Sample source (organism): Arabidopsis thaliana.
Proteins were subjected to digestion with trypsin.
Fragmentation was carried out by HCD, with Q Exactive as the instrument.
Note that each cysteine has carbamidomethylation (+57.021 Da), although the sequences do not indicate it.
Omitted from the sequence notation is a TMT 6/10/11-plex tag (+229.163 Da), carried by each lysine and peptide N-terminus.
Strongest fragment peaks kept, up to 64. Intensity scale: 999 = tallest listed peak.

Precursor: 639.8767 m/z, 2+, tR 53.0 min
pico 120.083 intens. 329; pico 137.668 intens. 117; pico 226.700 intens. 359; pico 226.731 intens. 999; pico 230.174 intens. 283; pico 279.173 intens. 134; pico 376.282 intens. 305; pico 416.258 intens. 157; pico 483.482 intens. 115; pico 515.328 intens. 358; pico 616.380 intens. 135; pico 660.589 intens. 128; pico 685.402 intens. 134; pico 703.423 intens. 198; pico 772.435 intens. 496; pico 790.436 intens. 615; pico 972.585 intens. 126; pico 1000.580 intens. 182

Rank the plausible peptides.
WVTSSPIIF (99%)

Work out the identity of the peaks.
120.083 = imm F, 230.174 = intact tag, 279.173 = y2, 416.258 = b1, 515.328 = b2, 616.380 = b3, 685.402 = b4-H2O, 703.423 = b4, 772.435 = b5-H2O, 790.436 = b5, 972.585 = a7, 1000.580 = b7